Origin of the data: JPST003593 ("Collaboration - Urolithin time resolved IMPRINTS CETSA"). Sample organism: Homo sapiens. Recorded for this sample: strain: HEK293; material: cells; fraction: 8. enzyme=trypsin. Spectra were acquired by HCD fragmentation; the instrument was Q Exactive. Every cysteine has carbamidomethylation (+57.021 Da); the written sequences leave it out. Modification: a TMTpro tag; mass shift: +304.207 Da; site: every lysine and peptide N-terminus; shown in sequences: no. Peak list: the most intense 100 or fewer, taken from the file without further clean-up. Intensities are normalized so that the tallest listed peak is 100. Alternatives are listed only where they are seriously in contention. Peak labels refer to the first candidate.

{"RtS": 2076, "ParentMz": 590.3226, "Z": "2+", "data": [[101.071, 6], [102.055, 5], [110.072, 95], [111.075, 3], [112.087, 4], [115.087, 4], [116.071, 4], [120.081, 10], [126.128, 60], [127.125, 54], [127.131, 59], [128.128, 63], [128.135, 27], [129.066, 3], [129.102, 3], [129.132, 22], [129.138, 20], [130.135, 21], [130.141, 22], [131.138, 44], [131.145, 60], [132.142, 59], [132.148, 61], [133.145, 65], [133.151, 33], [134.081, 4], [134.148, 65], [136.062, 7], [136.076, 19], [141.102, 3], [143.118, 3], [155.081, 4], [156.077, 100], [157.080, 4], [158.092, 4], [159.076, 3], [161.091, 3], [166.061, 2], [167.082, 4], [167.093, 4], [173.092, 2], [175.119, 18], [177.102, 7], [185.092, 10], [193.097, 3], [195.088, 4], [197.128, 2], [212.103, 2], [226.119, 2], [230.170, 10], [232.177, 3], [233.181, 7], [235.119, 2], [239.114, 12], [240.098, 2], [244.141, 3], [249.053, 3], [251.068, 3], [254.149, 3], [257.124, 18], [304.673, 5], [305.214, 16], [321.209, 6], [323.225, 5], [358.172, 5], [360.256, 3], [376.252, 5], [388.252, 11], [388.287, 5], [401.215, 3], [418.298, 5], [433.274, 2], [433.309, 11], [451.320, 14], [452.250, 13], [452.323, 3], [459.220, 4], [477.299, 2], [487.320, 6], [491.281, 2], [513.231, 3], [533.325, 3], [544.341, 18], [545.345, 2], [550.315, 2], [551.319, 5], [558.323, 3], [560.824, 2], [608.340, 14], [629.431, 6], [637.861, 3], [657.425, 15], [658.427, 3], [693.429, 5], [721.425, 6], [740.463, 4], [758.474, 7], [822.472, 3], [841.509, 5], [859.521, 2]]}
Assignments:
y1 +H 156.077
y2 +T 257.124
y3 +T 358.172
y4 +T 459.220
b1 +M(ox) 452.250
b2 +V 551.319
b3 +G 608.340
b4 +L 721.425
b5 +T 822.472
y2-H2O 239.114
b2-CH4SO 487.320
b3-CH4SO 544.341
b4-CH4SO 657.425
b5-CH4SO 758.474
b6-CH4SO 859.521
a4 693.429
parent-CH4SO²⁺ 558.323
imm(H) 110.072
whole tag 305.214
tag reporter 126.128
tag reporter 127.125
tag reporter 127.131
tag reporter 128.128
tag reporter 128.135
tag reporter 129.132
tag reporter 129.138
tag reporter 130.135
tag reporter 130.141
tag reporter 131.138
tag reporter 131.145
tag reporter 132.142
tag reporter 132.148
tag reporter 133.145
tag reporter 133.151
tag reporter 134.148
imm(H) M+1 111.075
y1 M+1 157.080
b3-CH4SO M+1 545.345
b4-CH4SO M+1 658.427
Likeliest peptide: M(ox)VGLTTTH 99%
PTMs: oxidation on M1
Calculated mass: 1178.6290 Da
Mass error: +1.4 ppm
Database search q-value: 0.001
Protein match: EPM2A-interacting protein 1 (EPM2AIP1, Q7L775)
Position in protein: 241-248
Protein's organism: Homo sapiens
Measured neutral mass: 1178.631 Da
Cleavage: one end was not made by the enzyme